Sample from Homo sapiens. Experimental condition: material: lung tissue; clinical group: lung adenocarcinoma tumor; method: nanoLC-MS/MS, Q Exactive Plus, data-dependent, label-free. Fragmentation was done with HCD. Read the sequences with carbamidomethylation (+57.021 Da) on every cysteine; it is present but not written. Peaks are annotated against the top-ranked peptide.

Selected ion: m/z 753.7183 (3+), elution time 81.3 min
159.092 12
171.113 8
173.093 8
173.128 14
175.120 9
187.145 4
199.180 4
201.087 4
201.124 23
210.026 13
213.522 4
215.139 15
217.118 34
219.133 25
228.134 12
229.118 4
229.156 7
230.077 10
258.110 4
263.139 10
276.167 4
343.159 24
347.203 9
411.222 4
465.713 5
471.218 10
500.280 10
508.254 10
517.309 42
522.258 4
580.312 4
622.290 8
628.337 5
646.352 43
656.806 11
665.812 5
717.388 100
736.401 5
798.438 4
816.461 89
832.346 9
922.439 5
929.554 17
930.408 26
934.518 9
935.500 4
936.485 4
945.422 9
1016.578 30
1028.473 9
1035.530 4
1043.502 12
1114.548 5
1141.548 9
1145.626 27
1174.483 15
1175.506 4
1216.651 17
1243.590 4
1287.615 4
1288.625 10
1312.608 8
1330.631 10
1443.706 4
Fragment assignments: 175.120 y1 +R | 276.167 y2 +T | 347.203 y3 +A | 517.309 y5 +GL | 646.352 y6 +E | 717.388 y7 +A | 816.461 y8 +V | 929.554 y9 +L | 1016.578 y10 +S | 1145.626 y11 +E | 1216.651 y12 +A | 171.113 b2 +LG | 930.408 b9 | 465.713 b9++ | 1043.502 b10 +I | 522.258 b10++ | 1114.548 b11 +A | 1243.590 b12 +E | 622.290 b12++ | 1330.631 b13 +S | 665.812 b13++ | 1443.706 b14 +L | 500.280 y5-NH3 | 628.337 y6-H2O | 798.438 y8-H2O | 1312.608 b13-H2O | 656.806 b13-H2O++ | 173.093 int(AT) | 173.128 int(SL-CO) | 201.087 int(AE) | 201.124 int(SL) | 228.134 int(NI) | 258.110 int(AEG)
Best match: LGKDTN(deam)GENIAESLVAEGLATR
Est. probability: 0.85
Also possible: LGKDTNGEN(deam)IAESLVAEGLATR, 0.15
Theoretical neutral mass: 2258.1390 Da
Precursor error: -2.6 ppm
Matched intensity: 66%
Protein match: Staphylococcal nuclease domain-containing protein 1 (SND1, Q7KZF4)
Protein positions: 114-135
Measured neutral mass: 2258.133 Da